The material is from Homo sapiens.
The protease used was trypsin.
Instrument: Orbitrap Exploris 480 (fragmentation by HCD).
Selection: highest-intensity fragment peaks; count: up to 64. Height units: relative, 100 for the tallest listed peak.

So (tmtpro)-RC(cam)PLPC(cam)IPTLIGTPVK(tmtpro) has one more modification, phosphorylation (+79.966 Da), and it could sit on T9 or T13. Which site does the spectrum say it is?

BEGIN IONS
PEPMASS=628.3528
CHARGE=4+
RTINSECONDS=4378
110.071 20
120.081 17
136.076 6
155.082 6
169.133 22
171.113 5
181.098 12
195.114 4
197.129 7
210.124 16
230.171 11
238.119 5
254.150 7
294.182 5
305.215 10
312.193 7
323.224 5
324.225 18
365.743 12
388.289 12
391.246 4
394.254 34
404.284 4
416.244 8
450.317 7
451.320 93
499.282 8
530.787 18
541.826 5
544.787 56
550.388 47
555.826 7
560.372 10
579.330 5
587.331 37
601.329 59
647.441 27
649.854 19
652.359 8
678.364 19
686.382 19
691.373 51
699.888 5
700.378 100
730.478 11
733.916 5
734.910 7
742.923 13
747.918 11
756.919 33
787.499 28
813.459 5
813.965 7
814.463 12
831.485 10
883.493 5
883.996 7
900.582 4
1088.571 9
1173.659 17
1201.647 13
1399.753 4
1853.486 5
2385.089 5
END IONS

The evidence from b10 2+ at 756.919 and b9 at 1399.753 fits T13 and not T9. Site = T13; peptide = (tmtpro)-RC(cam)PLPC(cam)IPTLIGT(ph)PVK(tmtpro).

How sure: secure
Annotation: int PV-CO = 169.13 | int IG = 171.11 | int PV = 197.13 | int IPT-H2O = 294.18 | tag ion = 305.22 | int IPT = 312.19 | y3 2+ = 324.23 | y4-H3PO4 2+ = 365.74 | y5-H3PO4 2+ = 394.25 | b4 2+ = 416.24 | y1 = 451.32 | b6 2+ = 544.79 | y2 = 550.39 | b7 2+ = 601.33 | y3 = 647.44 | b8 2+ = 649.85 | int PLPC(cam)IP = 678.36 | b9-H2O 2+ = 691.37 | b9 2+ = 700.38 | y4-H3PO4 = 730.48 | b10-H2O 2+ = 747.92 | b10 2+ = 756.92 | y5-H3PO4 = 787.50 | b11 2+ = 813.46 | b11 2+ isotope = 813.97 | b4-NH3 = 814.46 | b4 = 831.49 | b13-H3PO4 2+ = 883.49 | b13-H3PO4 2+ isotope = 884.00 | y6-H3PO4 = 900.58 | b6 = 1088.57 | a7 = 1173.66 | b7 = 1201.65 | b9 = 1399.75